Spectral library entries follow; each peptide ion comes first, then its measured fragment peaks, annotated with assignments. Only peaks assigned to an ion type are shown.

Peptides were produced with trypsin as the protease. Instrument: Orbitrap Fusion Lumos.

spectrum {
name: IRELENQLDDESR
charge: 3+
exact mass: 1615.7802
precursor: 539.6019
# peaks
158.092 [5] "y1-NH3"
175.119 [9] "y1"
245.126 [4] "y2-NH3"
253.166 [5] "b2-NH3"
262.150 [20] "y2"
369.697 [5] "b6-NH3++"
378.206 [11] "b6++"
391.194 [22] "y3"
399.235 [8] "b3"
422.696 [4] "y7-H2O++"
433.724 [4] "b7-NH3++"
442.237 [7] "b7++"
484.324 [6] "a4"
506.221 [34] "y4"
512.320 [21] "b4"
603.238 [8] "y5-H2O"
613.367 [7] "a5"
621.248 [100] "y5"
641.362 [50] "b5"
734.332 [47] "y6"
737.397 [4] "b6-H2O"
755.405 [29] "b6"
845.367 [8] "y7-NH3"
855.469 [14] "a7"
862.389 [5] "y7"
866.434 [12] "b7-NH3"
883.463 [37] "b7"
}
Confidence: secure

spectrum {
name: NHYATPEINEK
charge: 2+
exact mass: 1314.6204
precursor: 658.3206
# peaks
129.102 [23] "y1-H2O"
130.087 [8] "y1-NH3"
136.076 [6] "imm(Y)"
147.113 [25] "y1"
224.115 [13] "a2"
227.103 [14] "internal-PE"
228.135 [6] "internal-IN"
235.083 [61] "b2-NH3"
235.107 [10] "internal-YA"
252.109 [100] "b2"
258.146 [15] "y2-H2O"
276.156 [18] "y2"
340.186 [11] "internal-PEI"
390.199 [25] "y3"
397.163 [7] "b3-H2O"
398.144 [9] "b3-NH3"
415.174 [26] "b3"
503.282 [19] "y4"
569.254 [6] "b5-H2O"
583.270 [9] "internal-PEINE"
587.255 [10] "b5"
601.294 [14] "y10++"
649.799 [7] "precursor-NH3++"
729.380 [51] "y6"
830.427 [24] "y7"
883.462 [8] "y8-H2O"
901.459 [38] "y8"
1064.529 [45] "y9"
}
Confidence: secure